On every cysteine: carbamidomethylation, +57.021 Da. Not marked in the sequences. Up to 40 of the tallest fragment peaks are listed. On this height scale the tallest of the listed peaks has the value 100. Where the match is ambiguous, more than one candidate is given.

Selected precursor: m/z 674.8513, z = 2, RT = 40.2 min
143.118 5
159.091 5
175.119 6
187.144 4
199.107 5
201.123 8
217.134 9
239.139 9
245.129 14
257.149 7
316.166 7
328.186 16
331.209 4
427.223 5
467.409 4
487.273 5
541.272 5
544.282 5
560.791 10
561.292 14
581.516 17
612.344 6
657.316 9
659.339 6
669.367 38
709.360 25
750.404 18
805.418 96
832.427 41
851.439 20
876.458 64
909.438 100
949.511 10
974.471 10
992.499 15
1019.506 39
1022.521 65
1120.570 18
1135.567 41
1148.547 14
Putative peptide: DIPFAPFNKGDK
Confidence in the match: high, 90%
Other possibilities: none
PTMs: none
Elemental formula: C63H93N15O18
Theoretical neutral mass: 1347.6823 Da
Precursor error: +4.3 ppm
Matched intensity: 28%
Backbone bonds with an ion: 4 of 11
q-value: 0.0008
Precursor neutral mass: 1347.688 Da
Stretches of unproven order: D1-I2, P3-F4, P6-F7, N8-K12
Annotated peaks: y5 (561.292) | y7 +PF (805.418) | y8 +A (876.458) | y10 +PF (1120.570) | y10²⁺ (560.791) | b5 (544.282) | a2 (201.123) | internal-PFA (316.166)

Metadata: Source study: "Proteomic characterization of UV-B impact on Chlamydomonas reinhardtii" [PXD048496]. Sample species: Chlamydomonas reinhardtii. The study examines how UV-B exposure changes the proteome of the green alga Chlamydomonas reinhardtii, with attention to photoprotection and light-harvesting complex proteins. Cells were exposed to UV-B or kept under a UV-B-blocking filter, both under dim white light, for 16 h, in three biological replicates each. Experimental condition: material: cells, membrane-enriched pellet; treatment: control (UV-B blocked); time: 16 h; medium: High Salt Medium. The digestion used trypsin. Mass spectrometer used: Q Exactive HF.